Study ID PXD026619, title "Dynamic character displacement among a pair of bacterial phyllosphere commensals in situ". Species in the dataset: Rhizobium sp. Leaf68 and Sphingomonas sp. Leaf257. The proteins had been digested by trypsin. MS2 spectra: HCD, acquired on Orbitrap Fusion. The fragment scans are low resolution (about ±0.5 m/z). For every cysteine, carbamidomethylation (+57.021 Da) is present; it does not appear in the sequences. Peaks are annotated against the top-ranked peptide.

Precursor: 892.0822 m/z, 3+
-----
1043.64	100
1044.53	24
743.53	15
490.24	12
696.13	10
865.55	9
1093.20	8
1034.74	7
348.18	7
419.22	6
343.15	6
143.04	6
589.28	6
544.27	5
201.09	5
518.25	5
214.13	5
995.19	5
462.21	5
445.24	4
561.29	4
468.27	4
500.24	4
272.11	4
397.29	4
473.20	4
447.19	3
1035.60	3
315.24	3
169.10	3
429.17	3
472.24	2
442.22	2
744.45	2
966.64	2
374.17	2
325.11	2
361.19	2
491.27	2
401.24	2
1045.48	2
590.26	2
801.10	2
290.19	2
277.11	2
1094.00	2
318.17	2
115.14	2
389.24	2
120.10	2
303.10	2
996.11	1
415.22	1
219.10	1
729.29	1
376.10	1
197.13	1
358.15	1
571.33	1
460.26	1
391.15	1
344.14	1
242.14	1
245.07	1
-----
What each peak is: 272.11: y2 +PR, 468.27: y4 +PV, 743.53: y13 2+, 865.55: y15 2+ +ED, 966.64: y17 2+ +SD, 995.19: y18 2+ +G, 1043.64: y19 2+ +P, 696.13: y19 3+, 1093.20: y20 2+ +V, 143.04: b2 +AA, 214.13: b3 +A, 343.15: b4 +E, 490.24: b5 +F, 589.28: b6 +V, 325.11: b4-H2O, 472.24: b5-H2O, 462.21: a5, 561.29: a6, 491.27: b5 isotope, 590.26: b6 isotope
Peptide call: AAAEFVPGSDEDGGGRWNFNEPVPR
Est. probability: 0.90
Could also be: none in contention
Chemical formula: C117H168N34O39
Calculated monoisotopic mass: 2673.2208 Da
Precursor error: +1.5 ppm
Explained intensity: 61%
Backbone bonds with an ion: 11 of 24
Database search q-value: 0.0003
Observed mass: 2673.225 Da
Order not shown by the fragments: S9-D10, E11-D12, G13-E21, P22-V23, P24-R25